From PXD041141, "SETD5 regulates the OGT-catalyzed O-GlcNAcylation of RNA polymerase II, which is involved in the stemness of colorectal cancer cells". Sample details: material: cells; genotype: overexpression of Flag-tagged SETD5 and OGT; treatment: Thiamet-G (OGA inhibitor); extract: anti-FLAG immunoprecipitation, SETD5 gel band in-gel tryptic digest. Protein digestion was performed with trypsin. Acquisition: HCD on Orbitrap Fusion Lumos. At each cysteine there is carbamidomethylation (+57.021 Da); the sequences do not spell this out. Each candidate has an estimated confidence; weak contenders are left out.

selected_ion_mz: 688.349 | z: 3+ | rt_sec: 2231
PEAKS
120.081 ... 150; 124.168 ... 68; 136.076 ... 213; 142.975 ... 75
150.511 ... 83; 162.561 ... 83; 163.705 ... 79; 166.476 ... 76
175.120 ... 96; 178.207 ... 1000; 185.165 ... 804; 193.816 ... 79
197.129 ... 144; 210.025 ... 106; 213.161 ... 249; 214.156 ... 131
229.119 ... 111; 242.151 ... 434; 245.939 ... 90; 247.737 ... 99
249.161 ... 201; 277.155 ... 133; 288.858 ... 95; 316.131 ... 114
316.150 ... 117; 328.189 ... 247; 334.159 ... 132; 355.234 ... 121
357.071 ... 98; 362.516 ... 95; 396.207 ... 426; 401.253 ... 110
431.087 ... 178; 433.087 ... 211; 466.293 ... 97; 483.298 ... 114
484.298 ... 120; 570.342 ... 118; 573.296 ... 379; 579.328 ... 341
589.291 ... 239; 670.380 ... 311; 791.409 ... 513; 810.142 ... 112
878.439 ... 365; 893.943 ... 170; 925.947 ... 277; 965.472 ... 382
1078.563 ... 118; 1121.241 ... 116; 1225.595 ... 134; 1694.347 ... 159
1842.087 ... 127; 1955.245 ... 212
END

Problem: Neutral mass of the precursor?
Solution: 2062.025 Da, calculated as (m/z − 1.00728) × 3.

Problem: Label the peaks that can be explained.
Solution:
imm(Y) 136.076
y1 175.120
a2 185.165
b2 213.161
b3 328.189
y6++ 396.207
y4 579.328
y6 791.409
y7 878.439
y15-CH4SO++ 893.943
y15++ 925.947
y8 965.472
y9 1078.563
y10 1225.595

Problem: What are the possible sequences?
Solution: {"VLDLLM(ox)HM(ox)LSSPDYQIR": "99%"}

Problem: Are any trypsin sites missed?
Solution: It has none.

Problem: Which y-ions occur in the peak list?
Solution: y1, y4, y6, y7, y8, y9, y10 and y15.

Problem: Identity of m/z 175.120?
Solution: Identity of m/z 175.120: y1 - the last residue (R), charge 1+.